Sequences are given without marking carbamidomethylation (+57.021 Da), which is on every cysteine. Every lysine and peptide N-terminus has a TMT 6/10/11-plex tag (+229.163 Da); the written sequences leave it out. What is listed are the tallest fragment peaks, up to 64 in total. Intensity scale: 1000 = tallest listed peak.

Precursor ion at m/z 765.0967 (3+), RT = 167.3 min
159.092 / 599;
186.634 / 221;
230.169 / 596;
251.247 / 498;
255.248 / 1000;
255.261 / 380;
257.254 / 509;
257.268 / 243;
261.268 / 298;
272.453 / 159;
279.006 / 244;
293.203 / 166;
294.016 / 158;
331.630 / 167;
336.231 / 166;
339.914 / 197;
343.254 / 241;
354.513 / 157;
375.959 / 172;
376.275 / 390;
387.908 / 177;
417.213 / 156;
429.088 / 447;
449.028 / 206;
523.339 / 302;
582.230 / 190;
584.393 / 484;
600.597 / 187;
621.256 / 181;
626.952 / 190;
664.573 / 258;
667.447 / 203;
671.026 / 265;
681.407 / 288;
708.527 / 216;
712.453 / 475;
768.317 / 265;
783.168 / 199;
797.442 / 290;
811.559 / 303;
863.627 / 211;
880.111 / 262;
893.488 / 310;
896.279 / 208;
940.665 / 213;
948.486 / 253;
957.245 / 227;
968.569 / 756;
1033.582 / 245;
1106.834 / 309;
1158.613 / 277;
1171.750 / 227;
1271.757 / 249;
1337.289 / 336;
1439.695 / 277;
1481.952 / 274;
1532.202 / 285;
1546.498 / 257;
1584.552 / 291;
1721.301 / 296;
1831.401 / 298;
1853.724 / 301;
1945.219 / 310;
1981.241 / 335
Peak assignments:
mz,ion
376.275,y1
523.339,y2
681.407,y4
893.488,y6
343.254,b1
584.393,b3
712.453,b4
968.569,b7
159.092,immonium W
230.169,whole tag
Possible peptides:
- LIQQAGQVWFPDSAFK - 99%
Modified residues: only the fixed ones | Elemental formula: C103[13C]8H167N23[15N]2O27 | Intensity explained: 24% | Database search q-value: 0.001 | From protein: acetyl-CoA carboxylase (A0A3Q2C9J6) | Protein's organism: Cyprinodon variegatus | Neutral mass: 2292.268 Da | Residues the ladder does not order: I2-Q3, A5-Q7, V8-F10, P11-D12, S13-A14

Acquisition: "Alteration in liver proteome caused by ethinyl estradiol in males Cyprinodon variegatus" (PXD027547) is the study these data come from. Species of origin: Cyprinodon variegatus. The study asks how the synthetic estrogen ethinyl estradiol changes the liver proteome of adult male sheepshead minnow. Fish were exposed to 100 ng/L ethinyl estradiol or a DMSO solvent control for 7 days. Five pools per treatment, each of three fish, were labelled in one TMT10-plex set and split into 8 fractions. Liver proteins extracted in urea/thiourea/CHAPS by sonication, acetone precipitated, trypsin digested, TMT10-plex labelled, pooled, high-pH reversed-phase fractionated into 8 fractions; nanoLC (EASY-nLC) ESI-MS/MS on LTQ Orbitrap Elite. The sample: run type: fraction series; material: liver; sex: male; TMT mix: 5 ethinyl estradiol 100 ng/L pools and 5 solvent control (DMSO) pools; time: 7 days exposure. Proteins were cut into peptides with trypsin. The instrument was LTQ Orbitrap Elite.